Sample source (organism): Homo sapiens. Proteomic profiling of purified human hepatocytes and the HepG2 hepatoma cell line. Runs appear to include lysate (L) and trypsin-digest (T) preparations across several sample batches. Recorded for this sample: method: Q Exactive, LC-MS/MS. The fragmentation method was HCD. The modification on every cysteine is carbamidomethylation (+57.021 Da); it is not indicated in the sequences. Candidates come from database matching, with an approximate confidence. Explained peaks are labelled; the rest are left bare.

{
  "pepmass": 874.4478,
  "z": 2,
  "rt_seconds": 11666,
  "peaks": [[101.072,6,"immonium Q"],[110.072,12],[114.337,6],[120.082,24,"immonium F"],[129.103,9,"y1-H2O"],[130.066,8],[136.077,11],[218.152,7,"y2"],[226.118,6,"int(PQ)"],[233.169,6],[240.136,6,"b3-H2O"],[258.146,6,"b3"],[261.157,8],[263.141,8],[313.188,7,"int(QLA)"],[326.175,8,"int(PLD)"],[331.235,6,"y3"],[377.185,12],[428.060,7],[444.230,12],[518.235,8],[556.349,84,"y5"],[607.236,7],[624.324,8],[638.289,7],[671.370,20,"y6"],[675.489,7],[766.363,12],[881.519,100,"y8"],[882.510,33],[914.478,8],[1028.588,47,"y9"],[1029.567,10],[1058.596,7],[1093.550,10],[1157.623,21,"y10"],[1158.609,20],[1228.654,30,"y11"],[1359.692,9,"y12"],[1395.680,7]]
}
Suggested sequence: LGSMMAEFPLDPQLAK
Estimated probability: 0.99
Modified residues: none
Molecular formula: C78H126N18O23S2
Precursor mass error: +7.2 ppm
Protein match: ATP-dependent RNA helicase DHX15 (DHX15, O43143)
Position in protein: 558-573
Order taken from the database: L1-S3, P9-L10, P12-Q13, A15-K16